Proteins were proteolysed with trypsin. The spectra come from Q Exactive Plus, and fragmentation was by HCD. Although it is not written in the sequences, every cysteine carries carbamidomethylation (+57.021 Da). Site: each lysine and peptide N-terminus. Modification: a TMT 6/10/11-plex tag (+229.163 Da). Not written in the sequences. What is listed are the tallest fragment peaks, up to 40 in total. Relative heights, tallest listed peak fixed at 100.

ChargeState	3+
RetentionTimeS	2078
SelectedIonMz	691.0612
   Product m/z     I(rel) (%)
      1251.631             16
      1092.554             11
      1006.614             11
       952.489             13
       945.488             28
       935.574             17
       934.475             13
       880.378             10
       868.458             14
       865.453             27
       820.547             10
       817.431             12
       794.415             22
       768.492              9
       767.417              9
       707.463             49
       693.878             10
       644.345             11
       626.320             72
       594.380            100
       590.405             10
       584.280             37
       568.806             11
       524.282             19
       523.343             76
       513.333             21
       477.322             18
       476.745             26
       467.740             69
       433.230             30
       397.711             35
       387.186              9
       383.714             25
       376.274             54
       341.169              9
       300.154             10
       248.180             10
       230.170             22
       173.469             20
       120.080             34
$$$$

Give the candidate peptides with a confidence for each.
1) HGCPLASLADLLAFK 99%

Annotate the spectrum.
F immonium at 120.080, tag ion at 230.170, int. LAD at 300.154, b4++ at 341.169, y1 at 376.274, int. SLAD at 387.186, b5++ at 397.711, b6++ at 433.230, b7-H2O++ at 467.740, b7++ at 476.745, y2 at 523.343, b8-H2O++ at 524.282, b9++ at 568.806, b3 at 584.280, y3 at 594.380, b10++ at 626.320, y4 at 707.463, b5 at 794.415, y5 at 820.547, b6 at 865.453, b7-H2O at 934.475, y6 at 935.574, b7 at 952.489, y7 at 1006.614, b10 at 1251.631

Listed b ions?
b3, b4, b5, b6, b7, b9 and b10.